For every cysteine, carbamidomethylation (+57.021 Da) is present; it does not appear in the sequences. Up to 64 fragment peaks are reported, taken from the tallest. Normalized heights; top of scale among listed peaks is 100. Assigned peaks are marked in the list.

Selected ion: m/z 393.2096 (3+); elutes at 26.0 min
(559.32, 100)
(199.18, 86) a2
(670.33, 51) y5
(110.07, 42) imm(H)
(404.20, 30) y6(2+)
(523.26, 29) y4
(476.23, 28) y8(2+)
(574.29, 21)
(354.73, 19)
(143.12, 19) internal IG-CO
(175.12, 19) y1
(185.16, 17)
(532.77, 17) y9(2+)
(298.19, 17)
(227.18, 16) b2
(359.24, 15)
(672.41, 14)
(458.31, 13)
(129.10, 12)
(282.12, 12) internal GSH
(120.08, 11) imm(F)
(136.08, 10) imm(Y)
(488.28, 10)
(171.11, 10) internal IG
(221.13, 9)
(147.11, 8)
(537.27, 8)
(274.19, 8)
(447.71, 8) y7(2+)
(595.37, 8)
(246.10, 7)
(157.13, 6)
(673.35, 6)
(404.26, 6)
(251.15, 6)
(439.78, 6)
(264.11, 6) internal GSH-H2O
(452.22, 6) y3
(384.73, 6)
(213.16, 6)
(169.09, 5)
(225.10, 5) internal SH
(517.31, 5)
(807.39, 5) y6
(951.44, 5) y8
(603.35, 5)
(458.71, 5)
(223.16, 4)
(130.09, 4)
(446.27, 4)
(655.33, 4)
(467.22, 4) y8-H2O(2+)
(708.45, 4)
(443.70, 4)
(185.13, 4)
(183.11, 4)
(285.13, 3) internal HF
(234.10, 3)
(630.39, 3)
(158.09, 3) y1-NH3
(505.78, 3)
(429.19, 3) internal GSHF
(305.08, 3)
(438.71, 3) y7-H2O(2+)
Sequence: IIGSHFANYR
Est. probability: 0.99
Lower-ranked matches: none in contention
PTMs: none
Calculated mass: 1176.6040 Da
Mass error: +2.5 ppm
Intensity explained: 52%
Bonds covered: 8 of 9
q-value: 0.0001
Protein match: Crotonyl-CoA reductase (ccrA, D6AYT7)
Position in protein: 361-370
Order taken from the database: N8-Y9

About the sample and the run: Enzyme used for proteolysis: trypsin. Note that the data were acquired on Orbitrap Exploris 480 with HCD fragmentation.